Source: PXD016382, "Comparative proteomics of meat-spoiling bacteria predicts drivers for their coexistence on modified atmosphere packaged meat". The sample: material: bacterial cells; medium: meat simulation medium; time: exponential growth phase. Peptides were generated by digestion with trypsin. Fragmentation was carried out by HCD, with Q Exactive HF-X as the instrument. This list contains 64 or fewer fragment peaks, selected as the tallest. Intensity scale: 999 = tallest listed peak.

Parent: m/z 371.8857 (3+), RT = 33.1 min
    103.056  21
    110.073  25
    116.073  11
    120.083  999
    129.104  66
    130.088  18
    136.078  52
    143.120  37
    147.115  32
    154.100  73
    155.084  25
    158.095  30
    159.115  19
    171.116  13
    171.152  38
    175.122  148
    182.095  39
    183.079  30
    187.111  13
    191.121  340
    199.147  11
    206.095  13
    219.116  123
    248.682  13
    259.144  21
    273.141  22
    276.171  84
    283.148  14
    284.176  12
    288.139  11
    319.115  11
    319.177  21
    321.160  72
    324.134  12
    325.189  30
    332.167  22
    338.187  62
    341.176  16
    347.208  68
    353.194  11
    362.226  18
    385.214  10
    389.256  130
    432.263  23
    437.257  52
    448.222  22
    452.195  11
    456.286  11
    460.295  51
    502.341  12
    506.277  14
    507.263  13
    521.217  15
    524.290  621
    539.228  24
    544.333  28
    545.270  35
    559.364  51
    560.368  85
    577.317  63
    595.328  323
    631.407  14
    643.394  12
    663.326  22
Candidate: VKDILPEGSR, 90%
Modifications: none
Share of listed intensity explained: 7%
Bonds covered: 5 of 9
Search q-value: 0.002
Residues the ladder does not order: V1-I4, G8-S9
Ion assignments: [(175.122, "y1"), (545.270, "y5"), (158.095, "y1-NH3"), (325.189, "b3-H2O"), (273.141, "y5(2+)"), (448.222, "y4"), (319.177, "y3"), (456.286, "b4")]
Probable second peptide in the scan: DAHQSLLATR (3+), giving y2 276.171, b3 324.134, y3 347.208, b4 452.195, y4 460.295, b5 539.228